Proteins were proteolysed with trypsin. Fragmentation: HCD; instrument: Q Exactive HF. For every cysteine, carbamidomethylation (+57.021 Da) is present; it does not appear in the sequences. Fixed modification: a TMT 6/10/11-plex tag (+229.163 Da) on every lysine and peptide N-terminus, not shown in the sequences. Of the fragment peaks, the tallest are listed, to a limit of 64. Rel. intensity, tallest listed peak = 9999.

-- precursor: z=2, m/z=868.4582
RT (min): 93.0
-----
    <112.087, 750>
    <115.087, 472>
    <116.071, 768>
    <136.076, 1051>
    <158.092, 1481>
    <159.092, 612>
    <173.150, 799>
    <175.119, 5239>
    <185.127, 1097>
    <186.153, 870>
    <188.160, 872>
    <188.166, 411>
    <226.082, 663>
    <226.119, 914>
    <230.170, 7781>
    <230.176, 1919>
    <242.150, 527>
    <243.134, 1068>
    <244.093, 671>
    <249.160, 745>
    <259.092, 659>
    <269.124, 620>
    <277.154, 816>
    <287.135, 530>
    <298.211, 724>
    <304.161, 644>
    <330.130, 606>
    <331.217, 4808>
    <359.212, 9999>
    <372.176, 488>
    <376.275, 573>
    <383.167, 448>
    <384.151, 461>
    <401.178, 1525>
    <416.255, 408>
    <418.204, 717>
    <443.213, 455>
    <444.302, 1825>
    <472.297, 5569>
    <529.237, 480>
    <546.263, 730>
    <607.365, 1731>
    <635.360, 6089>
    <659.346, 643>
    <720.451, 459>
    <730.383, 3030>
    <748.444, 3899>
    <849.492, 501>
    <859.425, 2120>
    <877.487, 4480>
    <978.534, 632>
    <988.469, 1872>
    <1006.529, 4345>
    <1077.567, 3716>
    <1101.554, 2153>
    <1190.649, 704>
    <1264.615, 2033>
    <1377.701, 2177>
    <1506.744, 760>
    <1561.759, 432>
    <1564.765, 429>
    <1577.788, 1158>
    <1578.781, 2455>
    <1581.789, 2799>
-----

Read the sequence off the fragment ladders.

Precursor neutral mass is 1734.902 Da (m/z 868.4582, charge state 2+).

Stepping through the y ions from the C-terminus, beginning from water plus a proton (19.018):
y1 175.119: +156.101 = R
y2 304.161: +129.042 = E
y3 418.204: +114.043 = N
y4 546.263: +128.059 = Q
y5 659.346: +113.083 = L/I
y6 730.383: +71.037 = A
y7 859.425: +129.042 = E
y8 988.469: +129.044 = E
y9 1101.554: +113.085 = L/I
y10 1264.615: +163.061 = Y
y11 1377.701: +113.086 = L/I
Remaining mass between the last y ion and MH+: 358.21 = E with the terminal +229.16

For the b series, read from the N-terminus and start from a proton (1.007):
b1 359.212: +358.205 = E with the terminal +229.16
b2 472.297: +113.085 = L/I
b3 635.360: +163.063 = Y
b4 748.444: +113.084 = L/I
b5 877.487: +129.043 = E
b6 1006.529: +129.042 = E
b7 1077.567: +71.038 = A
b8 1190.649: +113.082 = L/I

matched_peptide = ELYLEEALQNER; calculated_mass = 1734.899 Da. Caveat: nothing in these steps tells L from I.

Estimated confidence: 99%
Peak annotations:
359.21	b1
230.17	tag ion
635.36	b3
472.30	b2
175.12	y1
331.22	a1
877.49	b5
1006.53	b6
748.44	b4
1077.57	b7
730.38	y6
1377.70	y11
1101.55	y9
859.43	y7
1264.62	y10
988.47	y8
444.30	a2
607.37	a3
401.18	y3-NH3
158.09	y1-NH3
185.13	internal-AL
243.13	internal-LE
136.08	immonium Y
277.15	internal-LY
112.09	immonium R-NH3
249.16	internal-LY-CO
546.26	y4
418.20	y3
1190.65	b8
244.09	internal-NE
226.08	internal-NE-H2O
259.09	internal-EE
304.16	y2
659.35	y5
978.53	a6
330.13	internal-EEA
287.14	y2-NH3
242.15	internal-LQ
849.49	a5
372.18	internal-LEE
529.24	y4-NH3
720.45	a4
443.21	internal-LEEA